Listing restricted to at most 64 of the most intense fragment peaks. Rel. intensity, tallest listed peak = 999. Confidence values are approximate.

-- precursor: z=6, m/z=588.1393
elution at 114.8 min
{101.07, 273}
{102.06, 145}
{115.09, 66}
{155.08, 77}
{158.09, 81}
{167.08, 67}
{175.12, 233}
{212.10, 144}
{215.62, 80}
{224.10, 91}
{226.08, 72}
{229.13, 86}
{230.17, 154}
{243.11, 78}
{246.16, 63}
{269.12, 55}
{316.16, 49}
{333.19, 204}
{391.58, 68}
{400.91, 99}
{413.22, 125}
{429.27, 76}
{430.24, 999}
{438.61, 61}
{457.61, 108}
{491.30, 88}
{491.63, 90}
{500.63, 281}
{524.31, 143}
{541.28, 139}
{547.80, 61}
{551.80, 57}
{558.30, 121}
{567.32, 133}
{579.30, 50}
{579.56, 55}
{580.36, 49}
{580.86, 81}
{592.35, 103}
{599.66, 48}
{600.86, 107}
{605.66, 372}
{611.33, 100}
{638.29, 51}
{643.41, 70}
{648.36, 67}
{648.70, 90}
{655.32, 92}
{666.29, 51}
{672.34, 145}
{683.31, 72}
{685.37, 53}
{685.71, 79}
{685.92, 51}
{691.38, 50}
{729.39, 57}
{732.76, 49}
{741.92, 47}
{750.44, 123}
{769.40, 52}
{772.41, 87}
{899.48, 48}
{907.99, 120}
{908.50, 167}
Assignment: GPARPRPAPAIGEAEDK[TMT6plex]ENQQAANGPNQPSAR (90%)
Modified residues: a TMT 6/10/11-plex tag on K17 | Molecular formula: C144[13C]4H240N49[15N]O50 | Share of listed intensity explained: 48% | Backbone bonds with an ion: 11 of 31 | Order not fixed by the main ion series: G1-P2, A3-K17, Q20-G25
Peak identities:
| m/z | ion |
|---|---|
| 101.07 | Q immonium |
| 102.06 | E immonium |
| 155.08 | b2 |
| 158.09 | y1-NH3 |
| 175.12 | y1 |
| 215.62 | y4²⁺ |
| 229.13 | y2-NH3 |
| 230.17 | tag ion |
| 243.11 | ANG internal |
| 246.16 | y2 |
| 269.12 | NGP internal |
| 316.16 | y3-NH3 |
| 333.19 | y3 |
| 413.22 | y4-NH3 |
| 430.24 | y4 |
| 541.28 | y5-NH3 |
| 558.30 | y5 |
| 648.36 | b17³⁺ |
| 648.70 | b17³⁺ M+1 |
| 655.32 | y6-NH3 |
| 672.34 | y6 |
| 691.38 | b18³⁺ |
| 729.39 | b19³⁺ |
| 769.40 | y7 |

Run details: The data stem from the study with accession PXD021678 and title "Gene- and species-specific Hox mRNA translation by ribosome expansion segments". This one is from Mus musculus. 4xS1m aptamer RNA affinity pulldown from cryomilled lysates, RNase A elution, reduction/alkylation, trypsin digestion, C18 desalting, TMT 6plex labelling; nano-UPLC C18 180 min gradient, Orbitrap Elite data-dependent top-15 HCD. Recorded for this sample: strain: C3H/10T1/2; material: cell lysate; extract: 4xS1m aptamer RNA pulldown, RNase A eluate. Proteins were cut into peptides with trypsin. The mass spectrometer used was LTQ Orbitrap Elite, with HCD as the fragmentation method.